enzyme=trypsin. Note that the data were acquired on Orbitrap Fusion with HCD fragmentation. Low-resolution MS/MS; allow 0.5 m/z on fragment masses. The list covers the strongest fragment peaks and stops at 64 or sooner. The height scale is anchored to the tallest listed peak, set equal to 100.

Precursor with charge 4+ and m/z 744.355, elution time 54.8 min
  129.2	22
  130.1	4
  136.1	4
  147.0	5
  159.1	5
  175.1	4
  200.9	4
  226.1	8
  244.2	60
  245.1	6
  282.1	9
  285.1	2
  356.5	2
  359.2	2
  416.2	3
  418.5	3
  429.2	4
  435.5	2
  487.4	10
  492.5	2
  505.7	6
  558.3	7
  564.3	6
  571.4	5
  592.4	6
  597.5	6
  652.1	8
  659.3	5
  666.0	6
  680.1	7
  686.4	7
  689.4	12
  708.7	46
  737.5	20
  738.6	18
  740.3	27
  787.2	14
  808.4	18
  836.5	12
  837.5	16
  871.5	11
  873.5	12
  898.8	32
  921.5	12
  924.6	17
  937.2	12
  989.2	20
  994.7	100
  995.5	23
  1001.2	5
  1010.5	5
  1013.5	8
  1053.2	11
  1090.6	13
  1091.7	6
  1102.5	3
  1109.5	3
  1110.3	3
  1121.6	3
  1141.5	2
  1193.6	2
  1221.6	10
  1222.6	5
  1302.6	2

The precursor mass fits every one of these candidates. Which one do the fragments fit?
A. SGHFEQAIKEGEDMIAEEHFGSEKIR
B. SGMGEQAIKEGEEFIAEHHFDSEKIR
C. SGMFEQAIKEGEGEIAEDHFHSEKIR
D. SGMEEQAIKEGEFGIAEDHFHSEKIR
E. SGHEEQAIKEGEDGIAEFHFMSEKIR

Answer: A

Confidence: near certain
Marked peaks: 175.1 y1, 416.2 y3, 689.4 y6, 836.5 y7, 487.4 y8 2+, 1102.5 y9, 1302.6 y11, 652.1 y11 2+, 708.7 y12 2+, 924.6 y16 2+, 989.2 y17 2+, 1053.2 y18 2+, 898.8 y23 3+, 282.1 b3, 429.2 b4, 558.3 b5, 686.4 b6, 564.3 b10 2+, 937.2 b17 2+